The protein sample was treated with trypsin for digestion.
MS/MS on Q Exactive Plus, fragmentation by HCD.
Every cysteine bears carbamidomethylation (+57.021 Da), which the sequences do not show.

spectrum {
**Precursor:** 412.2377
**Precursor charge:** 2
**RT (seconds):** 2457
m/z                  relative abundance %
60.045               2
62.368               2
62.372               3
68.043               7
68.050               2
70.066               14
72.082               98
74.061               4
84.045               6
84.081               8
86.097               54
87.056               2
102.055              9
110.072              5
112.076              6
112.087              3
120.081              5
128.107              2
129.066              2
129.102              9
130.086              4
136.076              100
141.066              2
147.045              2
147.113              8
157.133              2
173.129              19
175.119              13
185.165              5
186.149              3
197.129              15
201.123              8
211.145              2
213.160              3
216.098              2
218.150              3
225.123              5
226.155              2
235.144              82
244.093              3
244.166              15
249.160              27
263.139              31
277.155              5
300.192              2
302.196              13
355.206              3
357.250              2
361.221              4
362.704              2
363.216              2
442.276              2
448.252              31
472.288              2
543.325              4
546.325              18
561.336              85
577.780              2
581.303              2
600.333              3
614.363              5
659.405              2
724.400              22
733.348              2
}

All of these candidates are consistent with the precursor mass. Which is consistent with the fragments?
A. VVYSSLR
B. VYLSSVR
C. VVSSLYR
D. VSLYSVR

Answer: B
b and y ions with a match: 3 for A, 7 for B, 3 for C and 5 for D.

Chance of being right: 0.95
Labelled peaks: 136.08 [Y immonium] | 72.08 [V immonium] | 561.34 [y5] | 235.14 [a2] | 86.10 [L/I immonium] | 448.25 [y4] | 263.14 [b2] | 249.16 [internal YL-CO] | 724.40 [y6] | 173.13 [internal LS-CO] | 175.12 [y1] | 201.12 [internal LS] | 277.16 [internal YL] | 361.22 [y3] | 543.33 [y5-H2O] | 112.09 [R-NH3 immonium] | 60.05 [S immonium] | 362.70 [y6^2+]